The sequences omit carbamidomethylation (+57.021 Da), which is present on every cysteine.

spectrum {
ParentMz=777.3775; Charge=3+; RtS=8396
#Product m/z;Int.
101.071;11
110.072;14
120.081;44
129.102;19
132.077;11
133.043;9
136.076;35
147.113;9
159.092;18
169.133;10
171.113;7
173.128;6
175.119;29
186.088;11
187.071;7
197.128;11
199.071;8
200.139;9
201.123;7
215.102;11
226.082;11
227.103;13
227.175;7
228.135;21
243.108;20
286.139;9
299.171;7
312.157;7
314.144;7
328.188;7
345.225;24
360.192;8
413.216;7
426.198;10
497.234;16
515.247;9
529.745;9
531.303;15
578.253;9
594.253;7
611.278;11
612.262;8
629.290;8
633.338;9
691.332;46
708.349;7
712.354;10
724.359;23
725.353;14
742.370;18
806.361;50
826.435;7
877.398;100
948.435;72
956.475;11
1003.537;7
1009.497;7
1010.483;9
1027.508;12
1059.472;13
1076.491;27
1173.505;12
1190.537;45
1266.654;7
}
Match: ESLNANIVDAINQAADCWGIR
Confidence: firm
Modifications: only the fixed ones | Formula: C98H156N30O34S | Theoretical neutral mass: 2329.1121 Da | Bonds covered: 14 of 20 | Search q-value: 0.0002 | Stretches of unproven order: E1-A5, V8-D9, G19-I20
Assignments: y7 (877.40); y8 (948.44); y6 (806.36); y5 (691.33); y10 (1190.54); y1 (175.12); y9 (1076.49); y3 (345.23); b7-H2O (724.36); internal LN (228.14); internal NQ (243.11); b7 (742.37); imm. W (159.09); b5-H2O (497.23); y4 (531.30); b7-NH3 (725.35); y9-NH3 (1059.47); b10 (1027.51); y10-NH3 (1173.51); b6-H2O (611.28); internal NA (186.09); internal VD (215.10); imm. Q (101.07); b9 (956.48); b4-H2O (426.20); imm. C(cam) (133.04); b5 (515.25); internal VDA (286.14); internal LN-CO (200.14); b10-NH3 (1010.48); y9-H2O^2 (529.75); b6-NH3 (612.26); b6 (629.29); b2-H2O (199.07); internal NQA (314.14); internal LNA (299.17); internal SL (201.12); internal IVD (328.19); internal GI (171.11); b3-H2O (312.16); b10-H2O (1009.50); internal DA (187.07); internal LNAN (413.22); internal SL-CO (173.13)

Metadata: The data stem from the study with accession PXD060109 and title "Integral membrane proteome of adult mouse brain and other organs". Source species: Mus musculus. Sample details: genotype: wild type; material: heart; extract: integral membrane fraction (carbonate-extracted); time: adult. Digested with trypsin.